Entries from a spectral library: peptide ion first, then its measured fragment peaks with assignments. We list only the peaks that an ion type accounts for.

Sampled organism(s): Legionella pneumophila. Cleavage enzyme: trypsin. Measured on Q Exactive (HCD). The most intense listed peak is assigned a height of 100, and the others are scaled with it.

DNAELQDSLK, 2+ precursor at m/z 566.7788
101.071 4 Q immonium
102.055 5 E immonium
129.102 15 y1-18
130.086 12 y1-17
147.113 19 y1
158.092 5 internal-NA-28
173.092 4 internal-AE-28
186.087 5 internal-NA
201.087 10 internal-AE
201.123 7 internal-SL
202.082 17 a2
212.067 22 b2-18
213.051 20 b2-17
230.077 100 b2
242.150 7 internal-LQ
244.093 5 internal-QD
260.197 7 y2
273.119 5 a3
283.104 8 b3-18
284.088 15 b3-17
301.114 25 b3
347.229 21 y3
357.177 6 internal-LQD
413.130 17 b4-17
430.157 6 b4
444.209 6 internal-LQDS
462.256 26 y4
572.305 9 y5-18
573.288 15 y5-17
590.315 35 y5
703.399 92 y6
814.432 16 y7-18
832.442 48 y7
903.478 53 y8
Confidence: confident, 99%